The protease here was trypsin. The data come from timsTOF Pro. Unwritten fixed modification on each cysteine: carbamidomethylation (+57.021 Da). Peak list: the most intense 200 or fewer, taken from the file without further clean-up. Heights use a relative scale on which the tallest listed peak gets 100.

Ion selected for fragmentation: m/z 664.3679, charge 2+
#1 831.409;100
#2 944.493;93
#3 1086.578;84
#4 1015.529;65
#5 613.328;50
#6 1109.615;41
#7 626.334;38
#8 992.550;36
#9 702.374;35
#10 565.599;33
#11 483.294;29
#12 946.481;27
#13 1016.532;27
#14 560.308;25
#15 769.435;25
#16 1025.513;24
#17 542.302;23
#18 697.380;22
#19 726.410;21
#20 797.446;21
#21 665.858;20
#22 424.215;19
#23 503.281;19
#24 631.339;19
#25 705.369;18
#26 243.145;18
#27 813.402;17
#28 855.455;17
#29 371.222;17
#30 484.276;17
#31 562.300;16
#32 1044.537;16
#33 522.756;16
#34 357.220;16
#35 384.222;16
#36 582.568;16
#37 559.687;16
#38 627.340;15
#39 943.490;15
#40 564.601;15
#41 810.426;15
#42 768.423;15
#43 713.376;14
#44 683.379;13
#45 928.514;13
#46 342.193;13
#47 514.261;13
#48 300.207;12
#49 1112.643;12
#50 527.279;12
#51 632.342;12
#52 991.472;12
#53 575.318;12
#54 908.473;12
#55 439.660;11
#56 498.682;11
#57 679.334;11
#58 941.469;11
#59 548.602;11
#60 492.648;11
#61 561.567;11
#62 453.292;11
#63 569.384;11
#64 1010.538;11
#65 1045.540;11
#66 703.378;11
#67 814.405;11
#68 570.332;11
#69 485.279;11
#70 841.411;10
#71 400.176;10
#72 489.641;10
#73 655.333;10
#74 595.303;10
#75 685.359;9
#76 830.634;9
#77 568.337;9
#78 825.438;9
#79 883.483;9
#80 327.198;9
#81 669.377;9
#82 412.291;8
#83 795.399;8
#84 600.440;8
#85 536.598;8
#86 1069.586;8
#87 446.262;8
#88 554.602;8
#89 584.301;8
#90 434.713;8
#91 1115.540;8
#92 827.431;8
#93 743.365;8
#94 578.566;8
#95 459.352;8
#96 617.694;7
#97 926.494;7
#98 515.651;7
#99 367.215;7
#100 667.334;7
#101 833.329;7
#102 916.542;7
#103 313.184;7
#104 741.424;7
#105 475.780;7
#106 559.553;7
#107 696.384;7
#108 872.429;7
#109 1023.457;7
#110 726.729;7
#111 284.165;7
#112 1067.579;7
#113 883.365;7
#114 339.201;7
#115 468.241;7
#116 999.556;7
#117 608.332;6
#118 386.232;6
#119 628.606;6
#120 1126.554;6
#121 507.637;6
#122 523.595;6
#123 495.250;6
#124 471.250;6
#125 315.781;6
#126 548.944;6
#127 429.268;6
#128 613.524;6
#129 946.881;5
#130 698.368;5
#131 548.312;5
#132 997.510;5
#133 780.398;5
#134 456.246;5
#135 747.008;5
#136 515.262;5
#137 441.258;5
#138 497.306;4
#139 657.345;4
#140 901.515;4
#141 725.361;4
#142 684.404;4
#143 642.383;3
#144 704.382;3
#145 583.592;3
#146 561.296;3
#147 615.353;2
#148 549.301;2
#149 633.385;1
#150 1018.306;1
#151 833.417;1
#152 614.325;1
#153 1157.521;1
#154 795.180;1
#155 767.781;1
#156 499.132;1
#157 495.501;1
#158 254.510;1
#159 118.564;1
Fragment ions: 243.145 internal GGK, 313.184 b4, 327.198 internal ALAA, 384.222 b5, 446.262 y4, 497.306 b6, 503.281 y5, 542.302 y6-18, 560.308 y6, 608.332 b7-18, 613.328 y7-18, 631.339 y7, 632.342 y7 isotope, 685.359 y8-17, 697.380 b8, 702.374 y8, 703.378 y8 isotope, 704.382 y8 2nd isotope, 768.423 b9, 797.446 a10, 813.402 y9-18, 814.405 y9-18 isotope, 825.438 b10, 831.409 y9, 926.494 y10-18, 944.493 y10, 992.550 b12-18, 997.510 y11-18, 1010.538 b12, 1015.529 y11, 1016.532 y11 isotope, 1086.578 y12, 1109.615 b13
Putative IDs: {"GALAAIEAAGGKVEA": 0.99}
Modified residues: none
Formula: C57H98N16O20
Matched intensity: 41%
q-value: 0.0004
Observed mass: 1326.721 Da